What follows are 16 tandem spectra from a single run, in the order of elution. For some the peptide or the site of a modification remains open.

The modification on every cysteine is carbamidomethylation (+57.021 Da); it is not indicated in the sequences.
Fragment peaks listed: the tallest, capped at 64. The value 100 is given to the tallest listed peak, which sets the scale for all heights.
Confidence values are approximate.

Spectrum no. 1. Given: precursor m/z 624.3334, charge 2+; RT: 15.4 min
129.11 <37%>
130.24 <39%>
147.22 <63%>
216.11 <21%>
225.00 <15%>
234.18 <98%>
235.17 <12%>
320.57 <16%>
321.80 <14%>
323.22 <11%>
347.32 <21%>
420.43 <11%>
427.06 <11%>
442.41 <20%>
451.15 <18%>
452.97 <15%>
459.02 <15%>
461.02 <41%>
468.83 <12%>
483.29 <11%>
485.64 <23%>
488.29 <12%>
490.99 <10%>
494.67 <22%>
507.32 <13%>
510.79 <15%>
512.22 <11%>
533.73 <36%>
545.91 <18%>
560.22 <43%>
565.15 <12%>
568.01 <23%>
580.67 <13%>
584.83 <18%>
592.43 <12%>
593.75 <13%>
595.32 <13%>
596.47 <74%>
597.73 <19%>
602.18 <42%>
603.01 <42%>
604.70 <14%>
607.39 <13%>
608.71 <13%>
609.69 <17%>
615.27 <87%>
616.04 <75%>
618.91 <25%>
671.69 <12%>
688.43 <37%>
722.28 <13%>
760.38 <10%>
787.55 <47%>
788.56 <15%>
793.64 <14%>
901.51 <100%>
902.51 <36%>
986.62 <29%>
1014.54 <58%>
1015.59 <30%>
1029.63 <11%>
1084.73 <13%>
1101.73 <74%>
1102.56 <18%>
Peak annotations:
y1 +K 147.22
y2 +S 234.18
y3 +L 347.32
y5 +VN 560.22
y7 +AE 760.38
y8^2 +R 459.02
b4 488.29
b6 +AE 688.43
b7 +V 787.55
b8 +N 901.51
b9 +L 1014.54
b10 +S 1101.73
y1-H2O 129.11
a9 986.62
precursor-H2O^2 615.27
b7 13C 788.56
b8 13C 902.51
b9 13C 1015.59
b10 13C 1102.56
Rank 1: TTERAEVNLSK (0.99)

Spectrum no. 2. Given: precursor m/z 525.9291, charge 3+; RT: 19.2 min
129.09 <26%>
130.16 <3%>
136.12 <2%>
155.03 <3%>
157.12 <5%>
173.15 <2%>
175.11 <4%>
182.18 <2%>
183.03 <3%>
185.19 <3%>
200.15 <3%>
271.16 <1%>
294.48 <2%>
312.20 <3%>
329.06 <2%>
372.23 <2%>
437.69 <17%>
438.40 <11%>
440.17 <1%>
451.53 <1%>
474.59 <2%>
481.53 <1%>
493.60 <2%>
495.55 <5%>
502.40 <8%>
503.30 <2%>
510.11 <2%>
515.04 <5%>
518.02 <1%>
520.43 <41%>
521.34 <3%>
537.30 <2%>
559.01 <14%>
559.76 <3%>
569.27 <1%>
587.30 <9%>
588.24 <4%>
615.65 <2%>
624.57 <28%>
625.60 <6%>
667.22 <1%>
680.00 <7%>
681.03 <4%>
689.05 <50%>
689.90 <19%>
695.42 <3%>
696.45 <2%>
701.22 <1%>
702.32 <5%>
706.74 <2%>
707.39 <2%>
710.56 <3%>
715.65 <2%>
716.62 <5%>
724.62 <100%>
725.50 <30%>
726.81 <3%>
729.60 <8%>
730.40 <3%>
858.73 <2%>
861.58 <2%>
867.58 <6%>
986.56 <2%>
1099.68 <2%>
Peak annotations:
y1 +R 175.11
y6 587.30
y7^2 +R 372.23
y8^2 +M 437.69
y9^2 +E 502.40
y10^2 +I 559.01
y11^2 +M 624.57
y12^2 +E 689.05
y13^2 +A 724.62
b2 +KA 200.15
b6 702.32
b8^2 +MR 495.55
y1-H2O 157.12
y12-H2O^2 680.00
b2-NH3 183.03
b3-NH3 312.20
y6 13C 588.24
Rank 1: KAEMIEMRPSGGNR (0.99)

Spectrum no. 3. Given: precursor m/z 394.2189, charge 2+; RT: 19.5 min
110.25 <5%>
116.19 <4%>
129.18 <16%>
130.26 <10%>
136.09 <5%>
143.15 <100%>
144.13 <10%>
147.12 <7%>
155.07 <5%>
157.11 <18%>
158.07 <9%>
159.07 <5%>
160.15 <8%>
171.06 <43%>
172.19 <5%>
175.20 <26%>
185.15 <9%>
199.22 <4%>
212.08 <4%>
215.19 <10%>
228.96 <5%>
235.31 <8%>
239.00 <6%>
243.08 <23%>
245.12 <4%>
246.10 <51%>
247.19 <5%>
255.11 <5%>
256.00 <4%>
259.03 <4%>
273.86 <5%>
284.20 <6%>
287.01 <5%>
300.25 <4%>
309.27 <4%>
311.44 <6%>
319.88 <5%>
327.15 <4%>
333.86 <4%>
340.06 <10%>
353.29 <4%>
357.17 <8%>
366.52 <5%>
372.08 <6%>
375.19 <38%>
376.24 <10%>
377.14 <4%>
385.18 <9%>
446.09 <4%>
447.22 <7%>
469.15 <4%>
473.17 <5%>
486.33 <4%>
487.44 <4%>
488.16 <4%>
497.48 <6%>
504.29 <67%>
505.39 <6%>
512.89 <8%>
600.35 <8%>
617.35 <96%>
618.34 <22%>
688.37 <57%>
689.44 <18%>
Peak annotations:
y1 +R 175.20
y2 +A 246.10
y3 +E 375.19
y4 +E 504.29
y5 +L 617.35
y6 +A 688.37
b2 +VA 171.06
b3 +L 284.20
y1-H2O 157.11
y3-H2O 357.17
y4-H2O 486.33
y5-NH3 600.35
a2 143.15
precursor-H2O^2 385.18
y3 13C 376.24
y4 13C 505.39
y5 13C 618.34
y6 13C 689.44
Rank 1: VALEEAR (0.99)

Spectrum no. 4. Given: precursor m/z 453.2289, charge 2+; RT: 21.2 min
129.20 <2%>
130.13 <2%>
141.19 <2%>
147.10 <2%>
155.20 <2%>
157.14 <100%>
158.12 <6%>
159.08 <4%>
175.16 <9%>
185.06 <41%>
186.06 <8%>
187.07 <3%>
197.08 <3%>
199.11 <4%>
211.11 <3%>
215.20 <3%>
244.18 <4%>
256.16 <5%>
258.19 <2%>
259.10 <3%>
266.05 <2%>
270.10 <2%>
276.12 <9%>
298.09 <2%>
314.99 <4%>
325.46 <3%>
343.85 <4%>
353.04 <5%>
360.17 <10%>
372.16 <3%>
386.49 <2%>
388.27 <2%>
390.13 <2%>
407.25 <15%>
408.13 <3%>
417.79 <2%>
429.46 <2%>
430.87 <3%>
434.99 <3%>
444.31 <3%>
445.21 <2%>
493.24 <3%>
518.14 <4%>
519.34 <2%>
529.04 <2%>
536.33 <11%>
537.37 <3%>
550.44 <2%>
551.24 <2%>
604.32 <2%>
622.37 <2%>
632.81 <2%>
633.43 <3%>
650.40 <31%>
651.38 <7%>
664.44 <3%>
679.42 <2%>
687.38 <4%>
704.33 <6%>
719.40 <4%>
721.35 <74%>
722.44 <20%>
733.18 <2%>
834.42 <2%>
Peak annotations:
y1 +R 175.16
y2 +T 276.12
y3 +M 407.25
y4 +E 536.33
y5 +N 650.40
y6 +A 721.35
b2 +AL 185.06
b3 +A 256.16
y6-NH3 704.33
a2 or y1-H2O 157.14
y3 13C 408.13
y4 13C 537.37
y5 13C 651.38
y6 13C 722.44
Rank 1: ALANEMTR (0.99)

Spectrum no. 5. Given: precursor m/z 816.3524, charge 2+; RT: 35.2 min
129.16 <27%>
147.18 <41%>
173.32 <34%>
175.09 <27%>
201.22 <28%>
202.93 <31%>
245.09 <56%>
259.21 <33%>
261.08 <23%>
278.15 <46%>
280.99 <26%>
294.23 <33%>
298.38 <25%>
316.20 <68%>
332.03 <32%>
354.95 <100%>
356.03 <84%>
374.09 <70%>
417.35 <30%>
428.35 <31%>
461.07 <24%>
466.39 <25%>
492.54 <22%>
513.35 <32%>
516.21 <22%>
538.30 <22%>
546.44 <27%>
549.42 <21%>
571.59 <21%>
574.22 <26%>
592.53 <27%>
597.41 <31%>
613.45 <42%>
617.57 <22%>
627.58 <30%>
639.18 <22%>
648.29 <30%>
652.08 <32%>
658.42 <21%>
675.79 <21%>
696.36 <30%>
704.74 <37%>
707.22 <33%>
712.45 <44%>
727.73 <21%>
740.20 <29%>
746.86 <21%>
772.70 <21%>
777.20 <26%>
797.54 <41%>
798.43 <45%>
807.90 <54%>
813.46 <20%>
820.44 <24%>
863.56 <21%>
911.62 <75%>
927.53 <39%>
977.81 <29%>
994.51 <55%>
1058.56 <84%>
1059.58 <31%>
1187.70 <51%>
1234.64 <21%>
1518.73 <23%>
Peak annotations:
y1 +K 147.18
y2 +M(+15.99) 294.23
y4 +TA 466.39
y5 +M(+15.99) 613.45
y6 +V 712.45
y7 +T 813.46
y8 +N 927.53
y9 +M 1058.56
y10 +E 1187.70
y13 +SDE 1518.73
b2 +IS 201.22
b3 +D 316.20
b5 +EE 574.22
y1-H2O 129.16
a2 173.32
a4 417.35
y9 13C 1059.58
Rank 1: ISDEEMNTVM(+15.99)TAM(+15.99)K (0.80); or ISDEEM(+15.99)NTVM(+15.99)TAMK (0.10); or ISDEEM(+15.99)NTVMTAM(+15.99)K (0.05)
Localization is not certain.

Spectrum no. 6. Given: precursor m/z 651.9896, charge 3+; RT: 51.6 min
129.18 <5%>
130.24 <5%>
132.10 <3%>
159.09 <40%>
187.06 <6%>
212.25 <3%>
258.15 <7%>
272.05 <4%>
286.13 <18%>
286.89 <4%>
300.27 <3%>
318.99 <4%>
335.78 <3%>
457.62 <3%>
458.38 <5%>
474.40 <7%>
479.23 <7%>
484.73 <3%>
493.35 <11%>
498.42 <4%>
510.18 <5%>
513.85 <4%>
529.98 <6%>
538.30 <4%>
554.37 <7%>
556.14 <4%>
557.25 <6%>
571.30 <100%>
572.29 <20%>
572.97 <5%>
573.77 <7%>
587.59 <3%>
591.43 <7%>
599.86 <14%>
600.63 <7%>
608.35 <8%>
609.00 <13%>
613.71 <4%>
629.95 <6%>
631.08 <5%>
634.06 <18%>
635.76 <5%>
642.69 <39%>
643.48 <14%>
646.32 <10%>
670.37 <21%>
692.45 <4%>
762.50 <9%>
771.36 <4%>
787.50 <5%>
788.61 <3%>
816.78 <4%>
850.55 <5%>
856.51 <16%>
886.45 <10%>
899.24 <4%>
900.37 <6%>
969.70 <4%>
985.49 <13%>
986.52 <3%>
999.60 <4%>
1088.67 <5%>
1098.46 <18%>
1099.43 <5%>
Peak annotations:
y4 474.40
y5 +P 571.30
y5^2 286.13
y6 +V 670.37
y7 +W 856.51
y8 +L 969.70
b8 771.36
b9 +D 886.45
b10 +V 985.49
b10^2 493.35
b11 +L 1098.46
b12^2 +W 642.69
b13^2 +V 692.45
y14-H2O^2 762.50
b12-H2O^2 634.06
precursor-H2O^3 646.32
immonium W 159.09
y5 13C 572.29
b10 13C 986.52
b11 13C 1099.43
Rank 1: AANRDGADDVLWVPGQNR (0.90)

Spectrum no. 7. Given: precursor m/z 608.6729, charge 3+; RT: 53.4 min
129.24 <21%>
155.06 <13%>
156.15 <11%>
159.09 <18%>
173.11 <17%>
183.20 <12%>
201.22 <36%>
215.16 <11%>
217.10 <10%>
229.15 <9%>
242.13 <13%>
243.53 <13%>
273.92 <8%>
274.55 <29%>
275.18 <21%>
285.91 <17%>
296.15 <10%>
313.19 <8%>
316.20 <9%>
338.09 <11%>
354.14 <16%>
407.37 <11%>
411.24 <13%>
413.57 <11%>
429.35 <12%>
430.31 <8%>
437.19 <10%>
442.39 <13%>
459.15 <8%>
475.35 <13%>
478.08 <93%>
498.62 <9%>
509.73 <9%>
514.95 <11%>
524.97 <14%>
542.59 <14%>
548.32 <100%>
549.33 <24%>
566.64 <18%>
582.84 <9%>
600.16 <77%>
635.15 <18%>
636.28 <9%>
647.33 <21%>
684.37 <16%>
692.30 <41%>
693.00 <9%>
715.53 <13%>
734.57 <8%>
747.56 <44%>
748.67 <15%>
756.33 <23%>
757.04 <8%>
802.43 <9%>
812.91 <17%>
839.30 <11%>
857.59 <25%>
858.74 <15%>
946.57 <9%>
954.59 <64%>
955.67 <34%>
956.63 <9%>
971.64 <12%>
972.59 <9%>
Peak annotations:
y2 +YR 338.09
y4 +PI 548.32
y5 +V 647.33
y7 +PL 857.59
y8 +P 954.59
y8^2 478.08
y11^2 +GEK 635.15
y12^2 +N 692.30
y13^2 +Q 756.33
b2 +EA 201.22
b4 +LQ 442.39
b3-H2O 296.15
a2 173.11
y4 13C 549.33
y7 13C 858.74
y8 13C 955.67
Rank 1: EALQNGEKPPLVPIYR (0.99)

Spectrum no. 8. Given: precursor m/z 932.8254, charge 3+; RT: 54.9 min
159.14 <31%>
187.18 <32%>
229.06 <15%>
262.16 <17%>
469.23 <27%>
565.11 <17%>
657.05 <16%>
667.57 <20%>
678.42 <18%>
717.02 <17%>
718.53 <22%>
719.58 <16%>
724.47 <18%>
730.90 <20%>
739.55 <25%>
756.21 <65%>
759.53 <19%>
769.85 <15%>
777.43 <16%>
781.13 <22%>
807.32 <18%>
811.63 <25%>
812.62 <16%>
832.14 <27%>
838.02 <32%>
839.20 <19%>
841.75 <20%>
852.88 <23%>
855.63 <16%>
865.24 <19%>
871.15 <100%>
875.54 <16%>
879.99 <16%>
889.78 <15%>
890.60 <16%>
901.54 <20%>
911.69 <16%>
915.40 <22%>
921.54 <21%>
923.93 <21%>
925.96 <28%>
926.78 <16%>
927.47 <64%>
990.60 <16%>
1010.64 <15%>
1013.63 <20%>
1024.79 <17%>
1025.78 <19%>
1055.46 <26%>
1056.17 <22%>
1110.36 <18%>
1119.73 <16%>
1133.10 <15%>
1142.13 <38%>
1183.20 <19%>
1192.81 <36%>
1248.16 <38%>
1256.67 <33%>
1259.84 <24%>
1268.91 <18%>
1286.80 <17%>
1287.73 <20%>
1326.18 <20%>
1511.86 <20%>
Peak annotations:
y2 +DK 262.16
y6 718.53
y7 +H 855.63
y9 +SA 1013.63
y12^2 +ALD 657.05
y14^2 +PT 756.21
y17^2 +LNL 925.96
y19^2 +MK 1055.46
y23^3 838.02
y24^3 +V 871.15
b2 +SV 187.18
b12 1286.80
b25^2 1326.18
a2 159.14
Rank 1: SVVQTGDMKLNLPTALDSAHQSKLDK (0.99)

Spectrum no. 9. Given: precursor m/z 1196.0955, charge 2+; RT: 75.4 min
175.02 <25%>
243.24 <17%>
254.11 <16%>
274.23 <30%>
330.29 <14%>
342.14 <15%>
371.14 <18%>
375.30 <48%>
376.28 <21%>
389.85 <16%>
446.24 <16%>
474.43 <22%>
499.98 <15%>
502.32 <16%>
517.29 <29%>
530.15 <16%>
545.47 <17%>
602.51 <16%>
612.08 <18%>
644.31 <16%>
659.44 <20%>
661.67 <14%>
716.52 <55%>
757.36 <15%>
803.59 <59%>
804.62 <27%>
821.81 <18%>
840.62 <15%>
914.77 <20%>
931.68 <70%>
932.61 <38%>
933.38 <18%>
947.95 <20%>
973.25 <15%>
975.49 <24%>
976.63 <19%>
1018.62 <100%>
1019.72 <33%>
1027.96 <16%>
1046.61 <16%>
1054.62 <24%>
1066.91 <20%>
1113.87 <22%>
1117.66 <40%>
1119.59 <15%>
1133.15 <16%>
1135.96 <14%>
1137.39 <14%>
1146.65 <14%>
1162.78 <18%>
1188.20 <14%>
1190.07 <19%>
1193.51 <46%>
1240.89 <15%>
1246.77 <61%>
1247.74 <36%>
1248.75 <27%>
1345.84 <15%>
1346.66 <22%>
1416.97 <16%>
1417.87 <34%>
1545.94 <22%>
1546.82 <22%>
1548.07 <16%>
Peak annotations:
y2 +VR 274.23
y3 +T 375.30
y4 +V 474.43
y5 +A 545.47
y6 +G 602.51
y7 +G 659.44
y8 +G 716.52
y9 +S 803.59
y11 +GA 931.68
y12 +S 1018.62
y13 +V 1117.66
y14 +E 1246.77
y15 +V 1345.84
y16 +A 1416.97
y17 +E 1545.94
b5 517.29
b9 975.49
b10 +A 1046.61
y9 13C 804.62
y11 13C 932.61
b9 13C 976.63
y12 13C 1019.72
y14 13C 1247.74
y17 13C 1546.82
Rank 1: MASVQSELEAVEVSGASGGGAVTVR (0.99)

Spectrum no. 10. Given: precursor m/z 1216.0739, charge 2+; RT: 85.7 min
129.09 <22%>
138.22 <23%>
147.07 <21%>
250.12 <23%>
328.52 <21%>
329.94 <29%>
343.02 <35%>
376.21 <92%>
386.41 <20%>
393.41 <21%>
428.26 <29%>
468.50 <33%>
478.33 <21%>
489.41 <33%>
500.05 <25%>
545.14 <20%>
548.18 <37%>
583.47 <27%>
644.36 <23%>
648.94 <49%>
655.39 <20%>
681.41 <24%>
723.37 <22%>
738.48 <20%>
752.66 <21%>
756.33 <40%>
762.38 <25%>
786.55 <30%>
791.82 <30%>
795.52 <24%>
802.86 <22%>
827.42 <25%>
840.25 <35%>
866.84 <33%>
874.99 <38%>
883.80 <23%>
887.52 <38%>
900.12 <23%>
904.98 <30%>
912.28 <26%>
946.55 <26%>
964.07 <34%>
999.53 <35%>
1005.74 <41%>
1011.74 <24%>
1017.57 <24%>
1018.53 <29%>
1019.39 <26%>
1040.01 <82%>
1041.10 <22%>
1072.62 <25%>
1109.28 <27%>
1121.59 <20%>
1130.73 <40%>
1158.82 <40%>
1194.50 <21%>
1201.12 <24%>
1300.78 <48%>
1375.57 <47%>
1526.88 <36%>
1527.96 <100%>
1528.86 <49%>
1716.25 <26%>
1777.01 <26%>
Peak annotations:
y3 +SNR 376.21
y4 +L 489.41
y9 1017.57
y10 +L 1130.73
y12 +GI 1300.78
y14 +PE 1526.88
b10-H2O 887.52
Rank 1: GDGSGAMTDLPEGILGENEVLSNR (0.90)

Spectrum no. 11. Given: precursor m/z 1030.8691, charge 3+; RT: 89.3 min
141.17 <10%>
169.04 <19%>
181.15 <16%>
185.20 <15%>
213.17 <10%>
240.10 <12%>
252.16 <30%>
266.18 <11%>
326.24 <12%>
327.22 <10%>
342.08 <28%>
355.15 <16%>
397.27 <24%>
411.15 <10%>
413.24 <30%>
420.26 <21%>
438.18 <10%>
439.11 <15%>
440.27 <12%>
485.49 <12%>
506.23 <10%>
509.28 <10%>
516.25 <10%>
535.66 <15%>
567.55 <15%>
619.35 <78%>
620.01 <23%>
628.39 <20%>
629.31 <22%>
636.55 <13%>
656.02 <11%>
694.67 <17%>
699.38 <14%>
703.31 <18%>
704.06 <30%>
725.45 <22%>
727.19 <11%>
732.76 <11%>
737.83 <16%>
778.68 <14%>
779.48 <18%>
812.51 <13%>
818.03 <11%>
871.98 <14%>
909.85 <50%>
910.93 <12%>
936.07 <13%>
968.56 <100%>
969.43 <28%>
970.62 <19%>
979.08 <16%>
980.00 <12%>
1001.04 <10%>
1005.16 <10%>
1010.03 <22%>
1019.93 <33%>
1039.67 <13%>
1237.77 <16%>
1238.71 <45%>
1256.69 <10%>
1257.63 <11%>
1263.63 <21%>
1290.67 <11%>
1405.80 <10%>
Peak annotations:
y6 628.39
y7 +A 699.38
y10 +PTA 968.56
y11 +A 1039.67
y13 +PT 1237.77
y13^2 619.35
y15 +PA 1405.80
y15^2 703.31
y19^2 909.85
b2 +LV 213.17
b3 +I 326.24
b4 +A 397.27
b6 +VA 567.55
y5-H2O 509.28
y14-H2O 1290.67
b12-NH3 1256.69
a2 185.20
y10 13C 969.43
Rank 1: LVIAVANNFSPFPEDAPAPTAPTAATGPTPR (0.90)

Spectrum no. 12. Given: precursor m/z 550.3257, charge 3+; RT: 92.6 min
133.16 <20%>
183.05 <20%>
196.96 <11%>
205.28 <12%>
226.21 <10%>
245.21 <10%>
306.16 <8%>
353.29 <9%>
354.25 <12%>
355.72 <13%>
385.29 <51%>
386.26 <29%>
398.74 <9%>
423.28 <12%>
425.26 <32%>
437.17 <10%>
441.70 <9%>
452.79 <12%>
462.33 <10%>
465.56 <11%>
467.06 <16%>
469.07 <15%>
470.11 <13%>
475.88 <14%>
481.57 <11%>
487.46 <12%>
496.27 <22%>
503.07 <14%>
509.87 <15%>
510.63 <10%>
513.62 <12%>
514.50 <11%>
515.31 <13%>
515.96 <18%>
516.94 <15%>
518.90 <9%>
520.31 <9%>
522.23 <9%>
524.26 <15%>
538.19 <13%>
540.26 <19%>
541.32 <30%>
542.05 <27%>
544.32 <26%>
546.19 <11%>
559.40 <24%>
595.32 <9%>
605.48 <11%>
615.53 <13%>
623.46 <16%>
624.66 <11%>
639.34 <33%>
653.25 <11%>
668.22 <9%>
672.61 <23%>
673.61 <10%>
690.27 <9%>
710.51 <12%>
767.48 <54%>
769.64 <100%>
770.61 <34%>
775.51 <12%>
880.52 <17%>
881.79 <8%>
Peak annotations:
y5 559.40
y6 +L 672.61
y7 +P 769.64
y7^2 385.29
b6 540.26
b7 +V 639.34
b8^2 +A 355.72
b10 +GL 880.52
b6-H2O 522.23
y16^2 or b9 767.48
y6 13C 673.61
y7 13C 770.61
Rank 1: DPQGAAVAGLPLTLVVK (0.99)

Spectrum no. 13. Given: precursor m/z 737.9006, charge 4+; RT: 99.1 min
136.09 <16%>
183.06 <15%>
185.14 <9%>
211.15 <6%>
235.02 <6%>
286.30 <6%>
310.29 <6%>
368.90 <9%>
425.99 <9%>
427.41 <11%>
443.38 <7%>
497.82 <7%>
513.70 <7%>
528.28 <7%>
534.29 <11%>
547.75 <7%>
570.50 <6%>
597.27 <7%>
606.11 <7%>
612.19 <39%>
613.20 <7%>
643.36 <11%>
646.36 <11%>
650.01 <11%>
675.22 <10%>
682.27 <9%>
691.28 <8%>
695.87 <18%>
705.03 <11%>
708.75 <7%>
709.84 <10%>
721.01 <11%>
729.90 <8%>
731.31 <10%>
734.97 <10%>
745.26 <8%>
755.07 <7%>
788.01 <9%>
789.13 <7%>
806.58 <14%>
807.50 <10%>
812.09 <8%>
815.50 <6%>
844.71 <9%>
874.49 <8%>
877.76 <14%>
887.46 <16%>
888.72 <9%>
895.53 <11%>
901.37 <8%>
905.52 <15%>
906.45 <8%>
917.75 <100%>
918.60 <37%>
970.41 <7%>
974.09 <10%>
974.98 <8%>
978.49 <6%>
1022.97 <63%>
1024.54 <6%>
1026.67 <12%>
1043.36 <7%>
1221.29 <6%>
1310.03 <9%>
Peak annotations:
y8 1026.67
y9^2 +I 570.50
y11 +GL 1310.03
y12^2 +V 705.03
y16^2 917.75
y16^3 612.19
y17^2 +L 974.09
y17^3 650.01
y18^2 +P 1022.97
y18^3 682.27
y23^3 888.72
b2 +LA 185.14
b3 +T 286.30
b5 +EL 528.28
b6 +D 643.36
b7 +Y 806.58
y4-H2O 427.41
b8-H2O 887.46
b8 or b17^2 905.52
immonium Y 136.09
Rank 1: LATELDYVPLPDNVVGLIHEEWKGIK (0.99)

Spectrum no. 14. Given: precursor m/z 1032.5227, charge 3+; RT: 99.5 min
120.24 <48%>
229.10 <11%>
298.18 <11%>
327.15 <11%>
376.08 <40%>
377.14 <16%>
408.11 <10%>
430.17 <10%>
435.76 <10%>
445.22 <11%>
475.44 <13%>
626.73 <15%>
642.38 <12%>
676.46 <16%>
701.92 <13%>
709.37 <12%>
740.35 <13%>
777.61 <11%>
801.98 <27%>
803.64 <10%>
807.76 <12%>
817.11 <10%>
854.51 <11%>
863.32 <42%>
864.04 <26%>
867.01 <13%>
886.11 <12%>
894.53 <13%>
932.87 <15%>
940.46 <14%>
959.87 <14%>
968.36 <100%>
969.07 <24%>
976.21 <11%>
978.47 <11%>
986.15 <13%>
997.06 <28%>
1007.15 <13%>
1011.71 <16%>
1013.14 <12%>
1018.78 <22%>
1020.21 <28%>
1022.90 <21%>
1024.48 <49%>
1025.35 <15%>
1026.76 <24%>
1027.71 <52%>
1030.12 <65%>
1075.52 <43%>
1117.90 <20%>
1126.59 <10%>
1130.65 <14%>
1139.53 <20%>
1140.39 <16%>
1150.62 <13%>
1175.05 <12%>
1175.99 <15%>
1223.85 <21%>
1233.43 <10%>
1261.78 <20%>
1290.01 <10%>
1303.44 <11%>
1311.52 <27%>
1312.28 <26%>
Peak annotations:
y6 676.46
y7 +T 777.61
y8 +Y 940.46
y9 +S 1027.71
y15^2 863.32
y17^2 +PL 968.36
y18^2 +L 1024.48
y19^2 +T 1075.52
y20^2 +E 1139.53
y21^2 +A 1175.05
y24^2 +TGN 1311.52
b2 +ID 229.10
b3 +F 376.08
y3-H2O 327.15
immonium F 120.24
Rank 1: IDFVTGNAETLPLPSNHFDSYTIAFGIR (0.99)

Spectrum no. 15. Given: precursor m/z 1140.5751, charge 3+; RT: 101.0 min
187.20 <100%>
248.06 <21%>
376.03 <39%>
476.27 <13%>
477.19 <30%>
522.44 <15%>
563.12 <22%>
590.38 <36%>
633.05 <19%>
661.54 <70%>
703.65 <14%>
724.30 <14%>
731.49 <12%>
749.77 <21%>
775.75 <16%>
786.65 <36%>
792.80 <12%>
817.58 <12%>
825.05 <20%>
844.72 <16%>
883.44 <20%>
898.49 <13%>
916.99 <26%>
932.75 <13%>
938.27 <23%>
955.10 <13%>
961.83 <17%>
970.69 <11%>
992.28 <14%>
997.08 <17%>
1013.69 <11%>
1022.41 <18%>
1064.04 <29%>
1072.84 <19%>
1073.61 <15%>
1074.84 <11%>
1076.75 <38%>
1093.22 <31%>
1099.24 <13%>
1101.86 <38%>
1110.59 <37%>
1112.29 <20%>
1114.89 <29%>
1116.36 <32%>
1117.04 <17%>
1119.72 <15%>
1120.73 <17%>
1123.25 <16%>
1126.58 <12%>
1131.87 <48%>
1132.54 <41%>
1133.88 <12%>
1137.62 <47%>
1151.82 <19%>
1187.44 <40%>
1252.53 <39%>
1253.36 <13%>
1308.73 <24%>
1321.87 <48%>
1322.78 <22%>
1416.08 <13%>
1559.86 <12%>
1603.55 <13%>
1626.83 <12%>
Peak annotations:
y2 +TK 248.06
y4 +LD 476.27
y7 +AIA 731.49
y13 1321.87
y13^2 661.54
y16 +FGT 1626.83
y22^2 1101.86
y25^2 +MAV 1252.53
y26^2 +I 1308.73
y28^2 +TL 1416.08
y31^2 +PYD 1603.55
b5 590.38
b10 1119.72
a2 187.20
y13 13C 1322.78
Rank 1: TIPYDTLIMAVGSTTNDFGTPGVAEHAIALDTK (0.90)

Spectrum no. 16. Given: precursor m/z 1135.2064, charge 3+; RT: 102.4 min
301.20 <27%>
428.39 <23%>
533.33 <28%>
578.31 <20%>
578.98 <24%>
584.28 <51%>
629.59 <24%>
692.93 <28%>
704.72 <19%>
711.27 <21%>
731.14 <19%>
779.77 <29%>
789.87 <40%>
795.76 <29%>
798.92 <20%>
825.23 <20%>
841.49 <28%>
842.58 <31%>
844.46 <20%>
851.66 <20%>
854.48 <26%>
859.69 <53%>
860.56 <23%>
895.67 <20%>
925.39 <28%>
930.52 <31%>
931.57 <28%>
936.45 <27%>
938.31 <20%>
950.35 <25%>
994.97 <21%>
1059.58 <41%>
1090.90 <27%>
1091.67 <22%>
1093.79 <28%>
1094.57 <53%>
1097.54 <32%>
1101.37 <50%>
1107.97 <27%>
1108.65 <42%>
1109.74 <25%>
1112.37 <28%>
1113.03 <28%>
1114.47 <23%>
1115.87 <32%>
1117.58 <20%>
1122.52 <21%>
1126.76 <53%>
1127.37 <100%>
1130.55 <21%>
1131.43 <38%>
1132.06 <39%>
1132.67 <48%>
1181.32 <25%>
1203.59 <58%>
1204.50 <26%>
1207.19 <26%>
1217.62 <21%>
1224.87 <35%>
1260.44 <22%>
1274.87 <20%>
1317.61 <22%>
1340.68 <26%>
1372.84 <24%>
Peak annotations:
y5 578.31
y7 +FE 854.48
y10 +SDM(+15.99) 1203.59
b9 859.69
b10 +A 930.52
b16^2 795.76
b18^2 +VT 895.67
b20^2 +QA 994.97
b22^2 +VI 1101.37
b9-H2O 841.49
b9 13C 860.56
y10 13C 1204.50
Rank 1: TGVNSLMGVAPTAQDFVTQAVISDM(+15.99)FEDQTSK (0.60)

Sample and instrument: The biological material was derived from Methylorubrum extorquens PA1. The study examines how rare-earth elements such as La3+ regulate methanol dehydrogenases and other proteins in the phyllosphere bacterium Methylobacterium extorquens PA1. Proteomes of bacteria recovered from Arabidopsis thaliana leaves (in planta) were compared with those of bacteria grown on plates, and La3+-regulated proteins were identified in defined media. Sample conditions: strain: PA1; material: bacterial cells; setting: in planta (Arabidopsis thaliana phyllosphere). Peptides were generated by digestion with trypsin. Spectra were acquired by HCD fragmentation; the instrument was Orbitrap Fusion. Fragment tolerance: 0.5 m/z.